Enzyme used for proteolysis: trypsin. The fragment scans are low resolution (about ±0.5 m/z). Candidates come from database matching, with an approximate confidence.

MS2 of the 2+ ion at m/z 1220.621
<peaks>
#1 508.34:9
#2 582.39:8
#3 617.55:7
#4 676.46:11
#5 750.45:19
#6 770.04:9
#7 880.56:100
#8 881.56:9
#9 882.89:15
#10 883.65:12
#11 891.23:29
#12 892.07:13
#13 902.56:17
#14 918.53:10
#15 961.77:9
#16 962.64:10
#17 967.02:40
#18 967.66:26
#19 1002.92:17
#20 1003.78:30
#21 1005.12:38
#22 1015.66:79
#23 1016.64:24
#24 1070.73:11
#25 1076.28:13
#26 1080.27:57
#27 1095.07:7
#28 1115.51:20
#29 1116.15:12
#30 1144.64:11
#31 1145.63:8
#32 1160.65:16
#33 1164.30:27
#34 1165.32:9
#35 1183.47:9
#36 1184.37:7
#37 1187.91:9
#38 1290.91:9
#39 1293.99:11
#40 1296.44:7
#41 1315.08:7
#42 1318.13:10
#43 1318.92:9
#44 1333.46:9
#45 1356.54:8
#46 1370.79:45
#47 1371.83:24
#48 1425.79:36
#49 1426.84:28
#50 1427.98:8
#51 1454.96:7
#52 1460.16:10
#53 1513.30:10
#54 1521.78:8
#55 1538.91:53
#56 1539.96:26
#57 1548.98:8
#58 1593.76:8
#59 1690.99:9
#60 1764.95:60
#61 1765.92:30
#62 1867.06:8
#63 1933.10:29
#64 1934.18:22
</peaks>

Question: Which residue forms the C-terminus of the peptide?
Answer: The residue is arginine (R).

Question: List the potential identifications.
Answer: LPAPEPAPEPAPEEPPAPAPAPAAR
Confidence in the match: very high, 99%

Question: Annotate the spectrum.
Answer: y6 (582.39) | y8 (750.45) | y11 (1015.66) | y12 (1144.64) | y14 (1370.79) | y16 (1538.91) | y16^2 (770.04) | y18 (1764.95) | y20 (1933.10) | y20^2 (967.02) | y22^2 (1080.27) | y24^2 (1164.30) | b5 (508.34) | b7 (676.46) | b9 (902.56) | b11 (1070.73) | b14 (1425.79) | b17 (1690.99) | y16-17 (1521.78) | y10 or y19^2 (918.53) | y11 isotope (1016.64) | y12 isotope (1145.63) | y14 isotope (1371.83) | b14 isotope (1426.84) | y16 isotope (1539.96) | y18 isotope (1765.92) | y20 isotope (1934.18)

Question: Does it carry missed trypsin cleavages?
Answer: The peptide contains none.

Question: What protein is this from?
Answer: Chloroplast RNase J variant 1 (RNJ1, B2YFW5), residues 789 to 813.